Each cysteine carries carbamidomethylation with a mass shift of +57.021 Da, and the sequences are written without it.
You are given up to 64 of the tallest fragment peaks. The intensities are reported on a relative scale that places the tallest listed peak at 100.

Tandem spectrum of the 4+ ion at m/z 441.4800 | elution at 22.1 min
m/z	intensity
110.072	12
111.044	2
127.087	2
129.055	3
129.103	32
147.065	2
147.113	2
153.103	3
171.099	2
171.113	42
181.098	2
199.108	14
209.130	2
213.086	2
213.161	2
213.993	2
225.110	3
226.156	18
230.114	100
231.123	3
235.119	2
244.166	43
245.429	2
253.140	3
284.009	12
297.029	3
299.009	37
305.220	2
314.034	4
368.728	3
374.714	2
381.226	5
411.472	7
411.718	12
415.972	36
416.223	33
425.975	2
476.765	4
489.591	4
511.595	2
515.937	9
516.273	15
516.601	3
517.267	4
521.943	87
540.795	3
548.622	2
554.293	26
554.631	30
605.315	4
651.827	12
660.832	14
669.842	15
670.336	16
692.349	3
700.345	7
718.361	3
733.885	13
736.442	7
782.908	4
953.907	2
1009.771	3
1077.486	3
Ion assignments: 147.113 is y1 +K, 244.166 is y2 +P, 381.226 is y3 +H, 736.442 is y6 +NLK, 368.728 is y6++, 476.765 is y8++ +SE, 540.795 is y9++ +Q, 605.315 is y10++ +E, 669.842 is y11++ +E, 733.885 is y12++ +K, 489.591 is y12+++, 521.943 is y13+++ +P, 554.293 is y14+++ +P, 415.972 is y14++++, 199.108 is b2 +TP, 129.103 is y1-H2O, 226.156 is y2-H2O, 660.832 is y11-H2O++, 181.098 is b2-H2O, 171.113 is a2, 110.072 is H immonium, 416.223 is y14++++ 13C, 554.631 is y14+++ 13C
Top candidate: TPPKEEQSENLKHPK with an M+1 precursor
Reliability: 90%
Modified residues: none
Calculated monoisotopic mass: 1760.9057 Da
Explained intensity: 60%
From protein: Protein odr-4 homolog (ODR4, Q5SWX8)
Observed mass: 1761.891 Da (M+1 peak)

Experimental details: The biological source of the sample is Homo sapiens. Enzymatic digestion was performed using trypsin. Fragmentation by HCD.